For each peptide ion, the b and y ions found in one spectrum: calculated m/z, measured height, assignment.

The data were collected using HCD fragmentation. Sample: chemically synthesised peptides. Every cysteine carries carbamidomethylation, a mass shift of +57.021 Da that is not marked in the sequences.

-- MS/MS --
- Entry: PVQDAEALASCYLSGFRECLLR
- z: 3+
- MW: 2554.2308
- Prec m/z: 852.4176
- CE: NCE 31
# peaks
[175.119,37] <y1>
[197.128,100] <b2>
[325.187,82] <b3>
[440.214,53] <b4>
[511.251,19] <b5>
[640.294,17] <b6>
[711.331,19] <b7>
[787.384,23] <y12^2>
[824.415,28] <b8>
[830.900,32] <y13^2>
[866.419,74] <y14^2>
[922.961,43] <y15^2>
[958.479,61] <y16^2>
[1023.001,50] <y17^2>
[1058.519,55] <y18^2>
[1229.596,19] <y21^2>

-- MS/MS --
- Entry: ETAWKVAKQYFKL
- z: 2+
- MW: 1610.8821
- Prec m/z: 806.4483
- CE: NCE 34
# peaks
[132.102,1] <y1>
[231.098,22] <b2>
[260.197,100] <y2>
[302.135,63] <b3>
[407.265,21] <y3>
[488.214,22] <b4>
[521.788,5] <b9^2>
[562.845,10] <y9^2>
[570.329,20] <y4>
[603.319,3] <b10^2>
[616.309,7] <b5>
[655.885,9] <y10^2>
[691.403,7] <y11^2>
[698.387,18] <y5>
[715.377,32] <b6>
[740.901,15] <b12^2>
[741.927,6] <y12^2>
[786.414,16] <b7>
[826.482,20] <y6>
[897.519,37] <y7>
[914.509,5] <b8>
[996.588,47] <y8>
[1042.568,7] <b9>
[1124.683,44] <y9>
[1205.631,12] <b10>
[1310.762,9] <y10>
[1352.700,11] <b11>
[1381.799,5] <y11>

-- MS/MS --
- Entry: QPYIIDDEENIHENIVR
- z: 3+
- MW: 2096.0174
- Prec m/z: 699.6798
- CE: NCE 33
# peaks
[175.119,28] <y1>
[226.119,2] <b2>
[274.187,11] <y2>
[384.212,34] <y6^2>
[387.271,5] <y3>
[389.182,4] <b3>
[440.754,7] <y7^2>
[497.775,12] <y8^2>
[501.314,29] <y4>
[562.296,12] <y9^2>
[615.350,1] <b5>
[626.818,21] <y10^2>
[630.357,56] <y5>
[684.331,26] <y11^2>
[734.341,2] <b12^2>
[741.845,71] <y12^2>
[767.416,100] <y6>
[798.387,76] <y13^2>
[854.929,10] <y14^2>
[880.500,17] <y7>
[936.460,11] <y15^2>
[974.447,1] <b8>
[994.543,19] <y8>
[1103.489,1] <b9>
[1123.585,8] <y9>
[1217.532,1] <b10>
[1252.628,3] <y10>
[1367.655,3] <y11>
[1482.682,7] <y12>
[1595.766,3] <y13>

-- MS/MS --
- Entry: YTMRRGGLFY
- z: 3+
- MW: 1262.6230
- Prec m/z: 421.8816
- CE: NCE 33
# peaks
[182.081,100] <y1>
[265.118,5] <b2>
[329.150,6] <y2>
[354.684,4] <b5^2>
[411.706,50] <b7^2>
[468.248,85] <b8^2>
[500.263,3] <y8^2>
[541.782,44] <b9^2>
[550.787,13] <y9^2>
[552.260,4] <b4>
[822.404,6] <b7>
[935.488,11] <b8>

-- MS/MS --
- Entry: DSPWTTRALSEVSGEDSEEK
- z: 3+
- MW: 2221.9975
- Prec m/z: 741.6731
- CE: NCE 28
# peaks
[147.113,43] <y1>
[203.066,12] <b2>
[276.155,12] <y2>
[440.680,5] <y8^2>
[458.220,6] <b8^2>
[490.214,5] <y9^2>
[492.230,13] <y4>
[514.762,6] <b9^2>
[607.257,15] <y5>
[622.799,12] <b11^2>
[672.333,7] <b12^2>
[768.363,7] <y14^2>
[793.321,46] <y7>
[818.887,13] <y15^2>
[869.411,72] <y16^2>
[880.353,100] <y8>
[962.450,47] <y17^2>
[979.421,24] <y9>
[1010.977,29] <y18^2>
[1028.516,10] <b9>
[1195.496,13] <y11>
[1244.591,17] <b11>

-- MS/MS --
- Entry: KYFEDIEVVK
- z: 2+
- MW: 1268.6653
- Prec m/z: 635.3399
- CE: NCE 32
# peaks
[147.113,43] <y1>
[246.181,35] <y2>
[292.166,17] <b2>
[345.250,19] <y3>
[439.234,6] <b3>
[463.219,2] <b7^2>
[474.292,15] <y4>
[489.761,1] <y8^2>
[512.753,1] <b8^2>
[568.277,6] <b4>
[587.376,20] <y5>
[683.304,14] <b5>
[702.403,17] <y6>
[796.388,15] <b6>
[831.446,27] <y7>
[925.430,38] <b7>
[978.514,100] <y8>
[1024.499,35] <b8>
[1123.567,11] <b9>
[1141.578,68] <y9>

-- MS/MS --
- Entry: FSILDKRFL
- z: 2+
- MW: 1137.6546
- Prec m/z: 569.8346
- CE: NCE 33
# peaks
[132.102,7] <y1>
[235.108,38] <b2>
[279.170,5] <y2>
[282.187,2] <y4^2>
[339.700,5] <y5^2>
[348.192,7] <b3>
[396.242,27] <y6^2>
[430.753,5] <b7^2>
[435.271,10] <y3>
[452.784,34] <y7^2>
[496.300,43] <y8^2>
[504.287,3] <b8^2>
[563.366,95] <y4>
[678.393,85] <y5>
[791.477,100] <y6>
[860.499,2] <b7>
[904.561,39] <y7>
[991.594,30] <y8>

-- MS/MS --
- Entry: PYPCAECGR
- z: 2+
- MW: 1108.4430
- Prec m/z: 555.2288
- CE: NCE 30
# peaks
[175.119,1] <y1>
[232.140,1] <y2>
[261.123,23] <b2>
[376.644,2] <y6^2>
[392.171,3] <y3>
[425.171,86] <y7^2>
[506.702,14] <y8^2>
[521.214,3] <y4>
[592.251,11] <y5>
[752.281,15] <y6>
[849.334,100] <y7>
[1012.398,5] <y8>

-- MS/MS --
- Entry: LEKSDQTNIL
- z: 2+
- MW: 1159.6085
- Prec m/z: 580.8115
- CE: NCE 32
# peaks
[132.102,20] <y1>
[243.134,27] <b2>
[245.186,24] <y2>
[351.177,4] <b6^2>
[371.229,4] <b3>
[401.701,9] <b7^2>
[458.261,6] <b4>
[458.722,17] <b8^2>
[515.264,11] <b9^2>
[573.288,15] <b5>
[701.346,21] <b6>
[802.394,22] <b7>
[916.437,100] <b8>
[918.489,12] <y8>
[1029.521,9] <b9>
[1047.532,3] <y9>

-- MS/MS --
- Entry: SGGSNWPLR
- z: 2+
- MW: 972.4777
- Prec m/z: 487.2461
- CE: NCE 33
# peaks
[145.061,25] <b2>
[175.119,53] <y1>
[202.082,16] <b3>
[288.203,11] <y2>
[289.114,4] <b4>
[343.193,3] <y5^2>
[385.256,100] <y3>
[571.335,47] <y4>
[685.378,26] <y5>
[772.410,19] <y6>
[829.432,24] <y7>
[886.453,10] <y8>

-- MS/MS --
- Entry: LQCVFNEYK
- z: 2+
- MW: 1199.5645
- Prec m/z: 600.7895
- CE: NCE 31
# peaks
[147.113,6] <y1>
[242.150,42] <b2>
[310.176,19] <y2>
[402.181,11] <b3>
[439.219,6] <y3>
[480.218,1] <y7^2>
[544.247,3] <y8^2>
[553.262,18] <y4>
[700.330,41] <y5>
[799.398,27] <y6>
[959.429,100] <y7>
[1087.488,5] <y8>

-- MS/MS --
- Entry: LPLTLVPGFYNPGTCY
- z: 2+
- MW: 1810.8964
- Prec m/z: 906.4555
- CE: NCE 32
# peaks
[182.081,3] <y1>
[211.144,12] <b2>
[324.228,5] <b3>
[342.112,47] <y2>
[425.276,43] <b4>
[443.159,8] <y3>
[500.181,3] <y4>
[538.360,19] <b5>
[597.234,100] <y5>
[637.428,31] <b6>
[711.277,6] <y6>
[791.503,2] <b8>
[938.571,6] <b9>
[1101.634,5] <b10>
[1175.483,11] <y10>
[1215.677,8] <b11>